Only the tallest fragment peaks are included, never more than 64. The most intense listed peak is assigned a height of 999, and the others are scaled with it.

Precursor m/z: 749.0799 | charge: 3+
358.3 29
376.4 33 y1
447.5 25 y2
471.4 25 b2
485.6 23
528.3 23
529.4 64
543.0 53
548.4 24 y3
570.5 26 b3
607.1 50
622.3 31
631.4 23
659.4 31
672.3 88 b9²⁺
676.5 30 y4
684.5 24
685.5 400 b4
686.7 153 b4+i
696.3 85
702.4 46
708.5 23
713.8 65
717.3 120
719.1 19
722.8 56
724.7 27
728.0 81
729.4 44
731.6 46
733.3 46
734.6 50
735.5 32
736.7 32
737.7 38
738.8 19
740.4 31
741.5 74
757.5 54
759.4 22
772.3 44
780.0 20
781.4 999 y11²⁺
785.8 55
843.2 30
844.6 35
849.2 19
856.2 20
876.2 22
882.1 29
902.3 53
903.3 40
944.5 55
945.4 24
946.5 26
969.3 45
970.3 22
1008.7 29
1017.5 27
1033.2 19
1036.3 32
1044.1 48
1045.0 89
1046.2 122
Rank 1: (tmt)-QLVDIREEMPEQTAK(tmt) [99%]
Chemical formula: C91[13C]8H167N23[15N]2O31S; Mass error: -0.5 ppm; Explained intensity: 44%; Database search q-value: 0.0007; Source protein: Intraflagellar transport protein 81 homolog (IFT81, Q8WYA0); Protein positions: 49-63; Taxon: Homo sapiens; Precursor neutral mass: 2244.218 Da

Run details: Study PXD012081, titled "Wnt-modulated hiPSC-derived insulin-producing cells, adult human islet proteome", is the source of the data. The sample originates from Homo sapiens. Experimental condition: run type: fraction series; material: hiPSC-derived pancreatic endocrine cells and adult pancreatic islets (mixed in TMT pool); extract: basic pH reversed-phase peptide fraction. Proteolysis was carried out with trypsin. Fragmentation was carried out by CID, with Orbitrap Fusion as the instrument. Fragment masses are of low resolution, good to about 0.5 m/z.